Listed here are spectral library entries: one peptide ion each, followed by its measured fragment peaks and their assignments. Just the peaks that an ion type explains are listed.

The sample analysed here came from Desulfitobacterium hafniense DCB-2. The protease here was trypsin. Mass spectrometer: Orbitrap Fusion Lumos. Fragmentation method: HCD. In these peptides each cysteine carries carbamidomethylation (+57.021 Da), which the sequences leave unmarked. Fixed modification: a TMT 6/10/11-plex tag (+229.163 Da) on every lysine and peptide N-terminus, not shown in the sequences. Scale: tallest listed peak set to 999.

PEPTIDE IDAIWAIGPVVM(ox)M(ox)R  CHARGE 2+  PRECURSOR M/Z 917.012
1426.758 -> 76 y(13)-CH4SO+;
1364.826 -> 44 b(11)+;
1265.754 -> 46 b(10)+;
1247.735 -> 506 b(10)-H2O+;
1237.760 -> 62 a(10)+;
1127.612 -> 138 y(10)-CH4SO+;
1069.631 -> 403 b(8)+;
1012.610 -> 473 b(7)+;
984.615 -> 120 a(7)+;
941.533 -> 99 y(9)-CH4SO+;
899.526 -> 865 b(6)+;
885.010 -> 282 p-CH4SO++;
828.488 -> 514 b(5)+;
800.492 -> 188 a(5)+;
757.405 -> 85 y(7)-CH4SO+;
700.387 -> 41 y(6)-CH4SO+;
642.408 -> 768 b(4)+;
614.412 -> 214 a(4)+;
529.323 -> 822 b(3)+;
501.327 -> 136 a(3)+;
458.285 -> 999 b(2)+;
442.248 -> 41 int(AIWA);
353.221 -> 42 int(GPVV);
343.257 -> 259 b(1)+;
315.262 -> 252 a(1)+;
258.158 -> 89 y(2)-CH4SO+;
254.152 -> 95 int(GPV);
230.172 -> 585 tag ion;
197.130 -> 54 int(PV);
175.120 -> 158 y(1)+;
169.135 -> 78 int(PV-CO);
159.093 -> 45 immonium W
Estimated confidence: 99%

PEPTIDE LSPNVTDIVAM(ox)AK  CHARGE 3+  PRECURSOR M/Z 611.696
1069.618 -> 133 b(8)+;
975.552 -> 44 y(7)-NH3+;
956.533 -> 999 b(7)+;
939.513 -> 24 b(7)-NH3+;
938.522 -> 31 b(7)-H2O+;
928.573 -> 30 y(7)-CH4SO+;
841.506 -> 47 b(6)+;
764.460 -> 85 y(5)+;
740.457 -> 144 b(5)+;
712.462 -> 94 a(5)+;
700.462 -> 161 y(5)-CH4SO+;
665.392 -> 196 y(4)+;
641.388 -> 750 b(4)+;
613.392 -> 50 a(4)+;
601.393 -> 460 y(4)-CH4SO+;
594.354 -> 153 y(3)+;
530.355 -> 247 y(3)-CH4SO+;
447.318 -> 377 y(2)+;
430.291 -> 262 b(2)+;
376.279 -> 290 y(1)+;
343.257 -> 94 b(1)+;
315.262 -> 44 a(1)+;
297.680 -> 44 y(3)++;
265.681 -> 58 y(3)-CH4SO++;
230.172 -> 250 tag ion;
219.081 -> 22 int(AM(ox));
217.083 -> 50 int(TD);
212.104 -> 46 int(PN);
201.125 -> 52 int(VT);
171.114 -> 23 int(VA)
Estimated confidence: 99%

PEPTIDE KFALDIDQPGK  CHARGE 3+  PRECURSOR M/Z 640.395
1262.763 -> 143 b(7)+ M+1;
1261.760 -> 119 b(7)+;
1033.650 -> 192 b(5)+;
886.524 -> 81 y(6)+;
805.540 -> 66 b(3)+;
773.441 -> 99 y(5)+;
734.501 -> 54 b(2)+;
716.490 -> 66 b(2)-H2O+;
695.415 -> 88 b(8)++;
658.413 -> 85 y(4)+;
631.386 -> 401 b(7)++;
587.432 -> 59 b(1)+;
530.354 -> 779 y(3)+;
517.330 -> 999 b(5)++;
433.301 -> 319 y(2)+;
403.274 -> 177 b(3)++;
376.279 -> 514 y(1)+;
367.755 -> 81 b(2)++;
294.220 -> 61 b(1)++;
265.681 -> 111 y(3)++;
230.172 -> 711 tag ion
Estimated confidence: 99%